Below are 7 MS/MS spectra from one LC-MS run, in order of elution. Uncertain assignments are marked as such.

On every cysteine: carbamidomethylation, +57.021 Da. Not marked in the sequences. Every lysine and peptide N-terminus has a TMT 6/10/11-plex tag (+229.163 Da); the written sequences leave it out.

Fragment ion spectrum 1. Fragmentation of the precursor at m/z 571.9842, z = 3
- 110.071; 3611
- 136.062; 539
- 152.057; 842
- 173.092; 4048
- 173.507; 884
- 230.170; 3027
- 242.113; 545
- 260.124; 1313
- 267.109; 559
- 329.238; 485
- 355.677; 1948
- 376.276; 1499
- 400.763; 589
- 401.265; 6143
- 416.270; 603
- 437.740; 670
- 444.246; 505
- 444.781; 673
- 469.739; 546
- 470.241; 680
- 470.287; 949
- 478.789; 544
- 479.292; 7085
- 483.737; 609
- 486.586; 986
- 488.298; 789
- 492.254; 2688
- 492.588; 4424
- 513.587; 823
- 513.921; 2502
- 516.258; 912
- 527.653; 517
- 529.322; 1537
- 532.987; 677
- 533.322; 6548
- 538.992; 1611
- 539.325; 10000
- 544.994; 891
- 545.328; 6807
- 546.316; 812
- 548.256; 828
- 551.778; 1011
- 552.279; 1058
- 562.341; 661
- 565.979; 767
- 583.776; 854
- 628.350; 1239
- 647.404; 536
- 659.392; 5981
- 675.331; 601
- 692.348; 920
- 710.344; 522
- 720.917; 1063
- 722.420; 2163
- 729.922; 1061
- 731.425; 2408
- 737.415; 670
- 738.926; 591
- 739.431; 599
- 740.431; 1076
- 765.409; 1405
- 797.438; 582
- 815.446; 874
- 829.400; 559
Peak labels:
  376.28 y1 +K
  562.34 y3 +GE
  659.39 y4 +P
  329.24 b1 +V
  401.27 b3²⁺ +KD
  444.78 b4²⁺ +S
  815.45 y6-H3PO4
  479.29 b5-H3PO4²⁺
  539.33 p-H3PO4³⁺
  565.98 p-H2O³⁺
  230.17 tag ion
Peptide candidates:
#1 VKDSS(+79.97)PGEK - 95%
Theoretical neutral mass: 1712.9319 Da

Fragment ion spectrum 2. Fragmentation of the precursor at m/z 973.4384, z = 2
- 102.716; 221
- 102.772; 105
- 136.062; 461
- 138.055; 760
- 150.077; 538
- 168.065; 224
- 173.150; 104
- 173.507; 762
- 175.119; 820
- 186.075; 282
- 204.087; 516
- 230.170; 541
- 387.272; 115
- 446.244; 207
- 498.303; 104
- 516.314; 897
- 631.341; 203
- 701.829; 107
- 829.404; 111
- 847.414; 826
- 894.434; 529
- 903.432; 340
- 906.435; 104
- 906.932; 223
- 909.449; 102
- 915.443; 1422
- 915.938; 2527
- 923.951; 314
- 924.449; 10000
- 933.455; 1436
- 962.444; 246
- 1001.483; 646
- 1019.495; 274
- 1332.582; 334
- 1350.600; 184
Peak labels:
  175.12 y1 +R
  387.27 y3 +VL
  516.31 y4 +E
  631.34 y5 +D
  847.41 y7 +SE
  962.44 y8 +D
  446.24 b2 +SE
  498.30 y4-H2O
  829.40 y7-H2O
  701.83 y13-H3PO4²⁺
  1001.48 b8-H3PO4
  1332.58 b11-H3PO4
  924.45 p-H3PO4²⁺
  230.17 tag ion
Peptide candidates:
#1 SESARGS(+79.97)DSEDEVLR - 50%
#2 SES(+79.97)ARGSDSEDEVLR - 45%

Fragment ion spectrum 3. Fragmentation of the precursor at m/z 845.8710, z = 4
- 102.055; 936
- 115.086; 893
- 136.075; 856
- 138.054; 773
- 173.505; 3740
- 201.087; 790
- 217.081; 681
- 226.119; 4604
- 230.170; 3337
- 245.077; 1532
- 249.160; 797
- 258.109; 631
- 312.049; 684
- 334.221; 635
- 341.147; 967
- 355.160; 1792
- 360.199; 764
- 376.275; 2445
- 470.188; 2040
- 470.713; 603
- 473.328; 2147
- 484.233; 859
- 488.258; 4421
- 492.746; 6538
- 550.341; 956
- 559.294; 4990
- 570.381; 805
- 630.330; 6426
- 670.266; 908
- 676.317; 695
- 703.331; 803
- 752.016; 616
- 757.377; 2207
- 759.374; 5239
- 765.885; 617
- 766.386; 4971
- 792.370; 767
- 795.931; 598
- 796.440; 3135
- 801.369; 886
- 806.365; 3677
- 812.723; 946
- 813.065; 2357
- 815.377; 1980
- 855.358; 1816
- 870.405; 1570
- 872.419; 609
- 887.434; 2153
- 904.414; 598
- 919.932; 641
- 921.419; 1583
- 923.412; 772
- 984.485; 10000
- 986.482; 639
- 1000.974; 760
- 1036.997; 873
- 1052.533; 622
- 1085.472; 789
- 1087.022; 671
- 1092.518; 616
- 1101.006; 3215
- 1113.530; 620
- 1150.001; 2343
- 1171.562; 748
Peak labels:
  360.20 y3 +QGR
  488.26 y5 +GA
  559.29 y6 +A
  630.33 y7 +A
  759.37 y8 +E
  887.43 y9 +Q
  984.49 y10 +P
  492.75 y10²⁺
  1113.53 y11 +E
  870.41 y9-NH3
  815.38 b11-H3PO4²⁺
  855.36 b11-H2O²⁺
  921.42 b13-H3PO4²⁺
  1085.47 b16-H3PO4²⁺
  1150.00 b17-H3PO4²⁺
  484.23 a2
  201.09 EA internal
  217.08 SE internal
  226.12 PQ internal
  258.11 QE internal
  341.15 PDQ internal
  355.16 EPQ internal
  470.19 PDQE internal
  670.27 PDQEAE internal
  102.06 E immonium
  230.17 tag ion
Peptide candidates:
#1 TT(+79.97)ES(+79.97)GSDSESKPDQEAEPQEAAGAQGR - 15%
#2 T(+79.97)TES(+79.97)GSDSESKPDQEAEPQEAAGAQGR - 15%
#3 T(+79.97)T(+79.97)ESGSDSESKPDQEAEPQEAAGAQGR - 10%
#4 TTES(+79.97)GSDS(+79.97)ESKPDQEAEPQEAAGAQGR - 10%

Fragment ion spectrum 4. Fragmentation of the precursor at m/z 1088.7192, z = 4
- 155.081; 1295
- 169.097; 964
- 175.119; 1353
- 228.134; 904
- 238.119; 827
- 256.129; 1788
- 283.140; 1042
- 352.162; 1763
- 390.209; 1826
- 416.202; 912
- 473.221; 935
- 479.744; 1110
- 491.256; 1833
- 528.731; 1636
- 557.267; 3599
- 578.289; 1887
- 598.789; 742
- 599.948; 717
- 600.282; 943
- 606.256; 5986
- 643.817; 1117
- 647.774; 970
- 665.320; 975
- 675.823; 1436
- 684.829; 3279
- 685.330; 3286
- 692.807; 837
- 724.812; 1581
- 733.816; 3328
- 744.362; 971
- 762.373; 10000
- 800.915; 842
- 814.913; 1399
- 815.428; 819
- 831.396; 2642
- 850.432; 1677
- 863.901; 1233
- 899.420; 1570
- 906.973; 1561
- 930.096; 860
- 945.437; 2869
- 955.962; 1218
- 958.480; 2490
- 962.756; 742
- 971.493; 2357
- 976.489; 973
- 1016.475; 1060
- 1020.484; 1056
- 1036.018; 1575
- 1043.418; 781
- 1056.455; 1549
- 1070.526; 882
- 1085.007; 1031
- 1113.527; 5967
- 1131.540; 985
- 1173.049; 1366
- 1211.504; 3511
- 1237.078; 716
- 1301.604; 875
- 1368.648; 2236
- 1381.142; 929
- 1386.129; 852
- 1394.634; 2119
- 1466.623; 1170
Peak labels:
  175.12 y1 +R
  390.21 y3 +SQ
  491.26 y4 +T
  578.29 y5 +S
  665.32 y6 +S
  762.37 y7 +P
  1043.42 y9 +NS(+79.97)
  1211.50 y11 +PA
  606.26 y11²⁺
  1466.62 y14 +PGT
  733.82 y14²⁺
  1056.46 b7
  528.73 b7²⁺
  692.81 b10²⁺ +GRD
  863.90 b13²⁺ +QTI
  899.42 b14²⁺ +A
  599.95 b14³⁺
  955.96 b15²⁺ +L
  1020.48 b16²⁺ +E
  1085.01 b17²⁺ +E
  962.76 b23³⁺
  744.36 y7-H2O
  831.40 y8-H3PO4
  416.20 y8-H3PO4²⁺
  945.44 y9-H3PO4
  473.22 y9-H3PO4²⁺
  1016.48 y10-H3PO4
  1113.53 y11-H3PO4
  557.27 y11-H3PO4²⁺
  647.77 y12-H2O²⁺
  1368.65 y14-H3PO4
  684.83 y14-H3PO4²⁺
  724.81 y14-H2O²⁺
  958.48 b7-H3PO4
  479.74 b7-H3PO4²⁺
  643.82 b10-H3PO4²⁺
  814.91 b13-H3PO4²⁺
  850.43 b14-H3PO4²⁺
  906.97 b15-H3PO4²⁺
  971.49 b16-H3PO4²⁺
  1036.02 b17-H3PO4²⁺
  1173.05 b19-H3PO4²⁺
  1237.08 b20-H3PO4²⁺
  1301.60 b21-H3PO4²⁺
  1394.63 b23-H3PO4²⁺
  155.08 PG internal
  169.10 PA internal
  238.12 PGT-H2O internal
  256.13 PGT internal
  283.14 PAN internal
  600.28 b14³⁺+i
  685.33 y14-H3PO4²⁺+i
Peptide candidates:
#1 T(+79.97)RGSETDGRDQTIALEECNQEGEPGTPANS(+79.97)PSSTSQR - 70%
#2 TRGS(+79.97)ETDGRDQTIALEECNQEGEPGTPANS(+79.97)PSSTSQR - 25%

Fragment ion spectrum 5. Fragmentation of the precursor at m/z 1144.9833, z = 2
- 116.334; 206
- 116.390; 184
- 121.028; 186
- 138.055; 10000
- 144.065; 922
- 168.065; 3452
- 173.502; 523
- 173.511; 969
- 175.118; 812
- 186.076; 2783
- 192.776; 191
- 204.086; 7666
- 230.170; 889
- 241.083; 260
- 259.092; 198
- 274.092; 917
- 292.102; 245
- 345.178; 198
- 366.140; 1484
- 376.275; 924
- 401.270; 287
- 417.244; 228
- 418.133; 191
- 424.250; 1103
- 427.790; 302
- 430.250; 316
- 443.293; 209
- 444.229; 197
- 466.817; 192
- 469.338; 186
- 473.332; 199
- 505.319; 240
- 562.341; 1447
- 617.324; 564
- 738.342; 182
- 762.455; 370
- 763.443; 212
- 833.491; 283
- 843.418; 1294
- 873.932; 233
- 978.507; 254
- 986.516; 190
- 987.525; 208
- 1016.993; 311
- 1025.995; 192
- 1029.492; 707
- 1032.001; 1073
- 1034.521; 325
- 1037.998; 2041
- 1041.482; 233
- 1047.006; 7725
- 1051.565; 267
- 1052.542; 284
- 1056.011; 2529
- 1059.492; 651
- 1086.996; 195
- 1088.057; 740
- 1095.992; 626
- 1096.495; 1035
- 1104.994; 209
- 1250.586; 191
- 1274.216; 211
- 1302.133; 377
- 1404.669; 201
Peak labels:
  175.12 y1 +R
  417.24 y3 +LE
  617.32 y5 +AE
  843.42 y7 +PE
  1059.49 y9 +SE
  443.29 b2 +GR
  1041.48 y9-H2O
  763.44 b6-H3PO4
  1095.99 p-H3PO4²⁺
  230.17 tag ion
  1096.50 p-H3PO4²⁺+i
Peptide candidates:
#1 GRGPPS(+79.97)SS(+79.97)DSEPEAELER - 30%
#2 GRGPPS(+79.97)S(+79.97)SDSEPEAELER - 20%
#3 GRGPPSS(+79.97)S(+79.97)DSEPEAELER - 15%
#4 GRGPPS(+79.97)SSDS(+79.97)EPEAELER - 10%

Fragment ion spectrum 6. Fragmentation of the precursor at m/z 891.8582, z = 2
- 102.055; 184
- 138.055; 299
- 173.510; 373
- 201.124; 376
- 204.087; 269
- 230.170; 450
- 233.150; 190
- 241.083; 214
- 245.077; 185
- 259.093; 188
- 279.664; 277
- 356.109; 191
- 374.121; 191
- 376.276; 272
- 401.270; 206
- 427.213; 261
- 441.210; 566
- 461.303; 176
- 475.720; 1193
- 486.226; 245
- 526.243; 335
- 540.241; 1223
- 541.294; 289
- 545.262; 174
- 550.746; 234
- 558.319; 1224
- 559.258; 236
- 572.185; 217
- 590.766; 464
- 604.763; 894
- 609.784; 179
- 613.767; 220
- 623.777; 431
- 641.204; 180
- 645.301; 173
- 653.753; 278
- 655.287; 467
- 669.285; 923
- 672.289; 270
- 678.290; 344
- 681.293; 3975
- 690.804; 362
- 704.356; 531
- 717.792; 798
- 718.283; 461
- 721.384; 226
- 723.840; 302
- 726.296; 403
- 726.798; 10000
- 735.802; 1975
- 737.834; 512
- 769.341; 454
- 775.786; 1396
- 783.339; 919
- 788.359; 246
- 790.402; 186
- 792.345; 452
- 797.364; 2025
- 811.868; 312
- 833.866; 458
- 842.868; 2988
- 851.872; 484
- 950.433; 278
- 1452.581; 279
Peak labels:
  233.15 y2 +IT
  558.32 b3 +GRD
  721.38 b4 +Y
  653.75 b8²⁺
  775.79 b10²⁺ +ED
  102.06 y1-H2O
  541.29 b3-NH3
  704.36 b4-NH3
  950.43 b6-H3PO4
  475.72 b6-H3PO4²⁺
  540.24 b7-H3PO4²⁺
  604.76 b8-H3PO4²⁺
  669.29 b9-H3PO4²⁺
  1452.58 b10-H3PO4
  726.80 b10-H3PO4²⁺
  783.34 b11-H3PO4²⁺
  842.87 p-H3PO4²⁺
  241.08 EE-H2O internal
  245.08 ED internal
  259.09 EE internal
  356.11 EED-H2O internal
  374.12 EED internal
  230.17 tag ion
Peptide candidates:
#1 GRDYCS(+79.97)EEEDIT - 99%
Theoretical neutral mass: 1781.7018 Da

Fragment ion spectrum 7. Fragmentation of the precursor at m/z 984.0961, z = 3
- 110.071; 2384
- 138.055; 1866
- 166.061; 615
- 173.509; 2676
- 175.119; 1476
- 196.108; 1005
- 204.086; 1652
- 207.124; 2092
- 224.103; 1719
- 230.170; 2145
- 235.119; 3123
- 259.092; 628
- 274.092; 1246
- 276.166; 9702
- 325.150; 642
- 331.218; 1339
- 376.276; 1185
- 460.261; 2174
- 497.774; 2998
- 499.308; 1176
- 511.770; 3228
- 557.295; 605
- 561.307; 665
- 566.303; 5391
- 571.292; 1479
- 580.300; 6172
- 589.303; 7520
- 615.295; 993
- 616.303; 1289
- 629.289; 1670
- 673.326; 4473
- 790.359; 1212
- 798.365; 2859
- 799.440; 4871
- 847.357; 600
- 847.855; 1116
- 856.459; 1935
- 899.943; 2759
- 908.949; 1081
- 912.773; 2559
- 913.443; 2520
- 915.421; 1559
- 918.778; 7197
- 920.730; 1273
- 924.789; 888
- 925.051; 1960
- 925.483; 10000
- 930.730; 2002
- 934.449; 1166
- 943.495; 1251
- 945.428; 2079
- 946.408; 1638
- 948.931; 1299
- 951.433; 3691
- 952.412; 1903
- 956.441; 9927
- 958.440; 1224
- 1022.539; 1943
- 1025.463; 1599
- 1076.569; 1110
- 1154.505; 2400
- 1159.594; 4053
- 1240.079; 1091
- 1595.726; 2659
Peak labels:
  175.12 y1 +R
  276.17 y2 +T
  616.30 y5 +PQD
  673.33 y6 +G
  956.44 y9 +PGE
  847.36 y16²⁺
  331.22 b1 +T
  460.26 b2 +E
  589.30 b3 +E
  799.44 b5 +PL
  856.46 b6 +G
  629.29 b9²⁺ +S(+79.97)PH
  1025.46 y10-H3PO4
  1154.51 y11-H3PO4
  1595.73 y16-H3PO4
  798.37 y16-H3PO4²⁺
  915.42 y18-H3PO4²⁺
  571.29 b3-H2O
  925.48 b7-H3PO4
  1022.54 b8-H3PO4
  1159.59 b9-H3PO4
  580.30 b9-H3PO4²⁺
  948.93 b16-H3PO4²⁺
  561.31 a3
  951.43 p-H3PO4³⁺
  207.12 PH-CO internal
  235.12 PH internal
  259.09 EE internal
  110.07 H immonium
  230.17 tag ion
  847.86 y16²⁺+i
Peptide candidates:
#1 TEEPLGS(+79.97)PHPSGTVES(+79.97)PGEGPQDTR - 99%
Theoretical neutral mass: 2949.2633 Da

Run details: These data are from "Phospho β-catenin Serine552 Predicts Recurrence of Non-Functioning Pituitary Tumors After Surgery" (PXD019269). Sample origin: Homo sapiens. Phosphoproteomic comparison of non-functioning pituitary neuroendocrine tumours grouped as non-invasive/non-recurrent, invasive and recurrent, aiming to find phosphorylation markers of recurrence after surgery. Tumour lysates were pooled per subgroup, TMT 4-plex labelled, combined, fractionated into 12 fractions and each fraction run in duplicate. SDS lysis of frozen tumour tissue, pooling per subgroup, trypsin digestion, TMT 4-plex labelling, basic pH RP fractionation into 12 fractions, TiO2 phosphopeptide enrichment; nanoLC-MS/MS on Orbitrap Fusion/Velos, HCD, data-dependent. Sample details: material: pituitary tumour tissue; clinical group: non-functioning pituitary tumour; extract: TiO2 phosphopeptide enrichment; tmt channels: non-invasive/non-recurrent (126), invasive (127, 129), recurrent (130); fraction: bRPLC fraction 8. The proteins had been digested by trypsin. Spectra were acquired by HCD fragmentation.